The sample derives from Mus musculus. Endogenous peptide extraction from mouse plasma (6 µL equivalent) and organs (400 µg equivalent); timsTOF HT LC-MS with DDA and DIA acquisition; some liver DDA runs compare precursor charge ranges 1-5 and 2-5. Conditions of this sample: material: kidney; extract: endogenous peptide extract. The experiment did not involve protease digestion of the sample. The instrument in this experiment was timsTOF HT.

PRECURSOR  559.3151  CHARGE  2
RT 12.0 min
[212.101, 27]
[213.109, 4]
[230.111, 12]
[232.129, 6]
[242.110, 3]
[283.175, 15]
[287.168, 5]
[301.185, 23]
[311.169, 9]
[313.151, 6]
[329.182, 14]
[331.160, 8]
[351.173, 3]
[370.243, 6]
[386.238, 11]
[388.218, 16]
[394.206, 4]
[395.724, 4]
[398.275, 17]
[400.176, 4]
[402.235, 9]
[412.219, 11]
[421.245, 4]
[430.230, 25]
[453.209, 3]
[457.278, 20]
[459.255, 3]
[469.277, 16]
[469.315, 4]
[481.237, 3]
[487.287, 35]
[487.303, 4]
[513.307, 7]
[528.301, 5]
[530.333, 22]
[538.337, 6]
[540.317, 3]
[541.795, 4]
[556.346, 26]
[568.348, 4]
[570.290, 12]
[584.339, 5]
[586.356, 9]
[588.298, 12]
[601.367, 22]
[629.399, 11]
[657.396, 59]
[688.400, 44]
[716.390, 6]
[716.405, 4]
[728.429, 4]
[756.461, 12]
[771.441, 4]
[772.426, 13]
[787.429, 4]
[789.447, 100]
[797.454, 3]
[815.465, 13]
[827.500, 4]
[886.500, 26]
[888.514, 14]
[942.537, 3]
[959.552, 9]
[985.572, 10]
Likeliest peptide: GTAVTSAKVAVN
Estimated confidence: 99%
Could also be: none close
Mass error: +1.6 ppm
Intensity explained: 62%
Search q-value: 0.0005
Organism: Mus musculus
Observed mass: 1116.616 Da
Fragment assignments: 232.129 [y2], 402.235 [y4], 530.333 [y5], 601.367 [y6], 301.185 [y6++], 688.400 [y7], 789.447 [y8], 888.514 [y9], 959.552 [y10], 230.111 [b3], 329.182 [b4], 430.230 [b5], 588.298 [b7], 716.390 [b8], 815.465 [b9], 886.500 [b10], 985.572 [b11], 513.307 [y5-NH3], 584.339 [y6-NH3], 771.441 [y8-H2O], 772.426 [y8-NH3], 212.101 [b3-H2O], 311.169 [b4-H2O], 412.219 [b5-H2O], 570.290 [b7-H2O], 797.454 [b9-H2O], 370.243 [int(AKVA)], 386.238 [int(SAKV)], 388.218 [int(TSAK)], 398.275 [int(KVAV)]